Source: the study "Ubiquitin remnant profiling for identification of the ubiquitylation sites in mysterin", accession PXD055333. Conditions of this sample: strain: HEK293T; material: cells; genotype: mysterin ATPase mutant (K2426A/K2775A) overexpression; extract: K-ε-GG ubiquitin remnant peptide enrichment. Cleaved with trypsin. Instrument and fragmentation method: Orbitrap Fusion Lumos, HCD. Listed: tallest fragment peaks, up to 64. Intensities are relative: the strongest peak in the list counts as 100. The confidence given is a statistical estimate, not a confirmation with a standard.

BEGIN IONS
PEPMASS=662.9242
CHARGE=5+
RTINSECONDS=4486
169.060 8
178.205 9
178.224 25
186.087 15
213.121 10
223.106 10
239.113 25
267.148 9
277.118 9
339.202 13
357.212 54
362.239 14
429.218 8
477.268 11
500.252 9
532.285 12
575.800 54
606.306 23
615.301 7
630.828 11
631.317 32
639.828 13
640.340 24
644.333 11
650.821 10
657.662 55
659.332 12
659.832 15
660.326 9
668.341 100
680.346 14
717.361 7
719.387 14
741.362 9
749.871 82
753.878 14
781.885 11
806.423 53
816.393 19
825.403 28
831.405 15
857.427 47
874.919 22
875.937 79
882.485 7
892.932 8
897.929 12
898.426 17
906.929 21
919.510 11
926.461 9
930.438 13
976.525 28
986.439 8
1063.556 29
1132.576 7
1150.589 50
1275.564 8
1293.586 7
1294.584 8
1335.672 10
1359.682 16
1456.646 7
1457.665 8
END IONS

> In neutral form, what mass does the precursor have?
Multiplying (m/z − 1.00728) by 5 gives a neutral mass of 3309.585 Da.

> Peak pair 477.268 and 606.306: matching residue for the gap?
Subtraction gives 129.038, which matches the residue mass of glutamate (E) (129.043).

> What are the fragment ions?
y3	362.24
y4	477.27
y5	606.31
y6	719.39
y7	806.42
y8	919.51
y9	976.53
y10	1063.56
y10++	532.29
y11	1150.59
y11++	575.80
y12++	639.83
y13	1335.67
y13++	668.34
y14++	749.87
y14+++	500.25
y15++	831.41
y16++	874.92
b3	357.21
b5	640.34
b6	882.49
b10++	717.36
b11++	781.89
b12++	825.40
b13++	906.93
y11-H2O	1132.58
y12-H2O++	630.83
y12-NH3++	631.32
y13-NH3++	659.83
y14-NH3++	741.36
y17-H2O++	930.44
b3-H2O	339.20
b12-H2O++	816.39
b13-H2O++	897.93
b13-NH3++	898.43
internal GQ	186.09
internal FE	277.12

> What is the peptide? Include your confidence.
KVEPWK[GG]EQFFESYYGQSSGLSLEDSKK
Confidence: 99%

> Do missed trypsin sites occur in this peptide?
The missed-cleavage count is 2, with no cut after K1 and K26.

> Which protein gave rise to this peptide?
Putative Polycomb group protein ASXL2 (ASXL2, Q76L83), residues 365 to 391.

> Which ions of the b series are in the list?
b3, b5, b6, b10, b11, b12 and b13.

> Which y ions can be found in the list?
y3, y4, y5, y6, y7, y8, y9, y10, y11, y12, y13, y14, y15 and y16.